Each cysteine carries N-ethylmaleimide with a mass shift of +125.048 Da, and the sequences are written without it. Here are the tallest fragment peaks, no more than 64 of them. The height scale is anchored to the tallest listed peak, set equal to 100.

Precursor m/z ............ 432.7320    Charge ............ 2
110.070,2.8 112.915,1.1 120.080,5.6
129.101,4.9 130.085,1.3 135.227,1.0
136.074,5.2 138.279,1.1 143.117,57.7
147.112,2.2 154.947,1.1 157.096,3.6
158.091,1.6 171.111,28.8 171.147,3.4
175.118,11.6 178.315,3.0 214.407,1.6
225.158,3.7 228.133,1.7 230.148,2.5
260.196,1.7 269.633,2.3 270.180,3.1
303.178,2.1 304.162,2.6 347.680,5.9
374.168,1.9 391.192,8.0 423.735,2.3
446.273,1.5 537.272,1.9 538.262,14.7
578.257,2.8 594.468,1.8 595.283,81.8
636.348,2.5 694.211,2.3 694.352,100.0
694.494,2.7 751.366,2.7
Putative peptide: AVVGFSER
Certainty: secure, 99%
Other contenders: none
Elemental formula: C38H61N11O12; Calculated monoisotopic mass: 863.4501 Da; Mass error: -0.8 ppm; Matched intensity: 86%; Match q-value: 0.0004; Precursor neutral mass: 863.449 Da
Identified fragments: [(120.080, "immonium F"), (129.101, "internal-VG-CO"), (143.117, "a(2)"), (157.096, "internal-VG"), (158.091, "y(1)-NH3"), (171.111, "b(2)"), (175.118, "y(1)"), (269.633, "y(4)++"), (270.180, "b(3)"), (304.162, "y(2)"), (347.680, "y(6)++"), (374.168, "y(3)-NH3"), (391.192, "y(3)"), (538.262, "y(4)"), (578.257, "y(5)-NH3"), (595.283, "y(5)"), (694.352, "y(6)")]

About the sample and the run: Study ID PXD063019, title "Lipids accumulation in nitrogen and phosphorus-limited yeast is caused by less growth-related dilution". Species in the dataset: Yarrowia lipolytica and Rhodotorula toruloides. The sample: strain: IFO0880; material: cells; method: label-free data-dependent acquisition, Orbitrap Fusion Lumos. The proteins underwent trypsin digestion. Fragmentation | HCD.